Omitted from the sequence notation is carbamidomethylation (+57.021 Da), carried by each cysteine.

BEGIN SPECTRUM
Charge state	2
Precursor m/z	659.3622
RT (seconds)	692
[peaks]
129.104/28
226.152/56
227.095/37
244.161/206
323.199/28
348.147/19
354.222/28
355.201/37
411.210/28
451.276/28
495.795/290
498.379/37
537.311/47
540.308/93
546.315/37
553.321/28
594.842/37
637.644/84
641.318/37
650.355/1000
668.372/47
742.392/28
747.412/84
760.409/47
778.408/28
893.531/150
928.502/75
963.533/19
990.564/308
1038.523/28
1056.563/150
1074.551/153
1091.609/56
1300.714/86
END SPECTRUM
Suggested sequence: EPTPPKQPAQPK [99%]
Elemental formula: C59H96N16O18
Monoisotopic mass: 1316.7089 Da
Matched intensity: 80%
Bond coverage: 7 of 11
Neutral mass: 1316.710 Da
Residues the ladder does not order: P5-K6, P8-Q10, P11-K12
Fragment matches: y2 (244.161), y3-NH3 (355.201), y9^2 (495.795), y10-H2O^2 (537.311), y5 (540.308), y10^2 (546.315), y11^2 (594.842), b6 (650.355), y6 (668.372), b7-H2O (760.409), b7 (778.408), y8 (893.531), b9-H2O (928.502), y9 (990.564), b10-H2O (1056.563), b10 (1074.551), y10 (1091.609)

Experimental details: The sample was digested using trypsin. Spectra from TripleTOF 5600.